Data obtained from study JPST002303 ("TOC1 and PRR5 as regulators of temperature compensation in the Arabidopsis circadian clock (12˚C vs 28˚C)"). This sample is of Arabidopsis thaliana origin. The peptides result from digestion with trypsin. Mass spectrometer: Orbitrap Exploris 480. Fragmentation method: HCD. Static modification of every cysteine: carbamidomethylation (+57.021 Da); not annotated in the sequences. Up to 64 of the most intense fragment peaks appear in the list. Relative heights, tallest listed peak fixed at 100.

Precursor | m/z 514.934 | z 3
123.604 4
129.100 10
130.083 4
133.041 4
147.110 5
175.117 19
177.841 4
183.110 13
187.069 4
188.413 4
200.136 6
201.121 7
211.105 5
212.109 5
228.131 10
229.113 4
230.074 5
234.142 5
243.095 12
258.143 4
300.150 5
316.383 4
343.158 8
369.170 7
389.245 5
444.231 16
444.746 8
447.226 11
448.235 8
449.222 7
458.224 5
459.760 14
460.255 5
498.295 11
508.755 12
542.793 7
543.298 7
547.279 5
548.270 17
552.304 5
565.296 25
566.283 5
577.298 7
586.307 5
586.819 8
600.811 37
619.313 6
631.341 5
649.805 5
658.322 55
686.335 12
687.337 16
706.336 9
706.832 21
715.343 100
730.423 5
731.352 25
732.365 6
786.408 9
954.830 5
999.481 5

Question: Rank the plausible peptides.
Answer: INDALERPSPSTSR (firm, 99%)

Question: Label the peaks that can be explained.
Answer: y1 175.117, int. DA 187.069, a2 200.136, b2-NH3 211.105, b2 228.131, int. ND 230.074, int. DAL 300.150, b3 343.158, int. PSPS 369.170, y8^2 444.231, y9^2 508.755, y5 547.279, y10^2 565.296, y11^2 600.811, y12-NH3^2 649.805, y12^2 658.322, y13-H2O^2 706.336, y13-NH3^2 706.832, y13^2 715.343, y7 731.352, y9-NH3 999.481

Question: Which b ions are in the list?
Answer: b2 and b3.

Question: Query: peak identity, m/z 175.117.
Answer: m/z 175.117 is labelled y1, which refers to the last residue (R), charge 1+.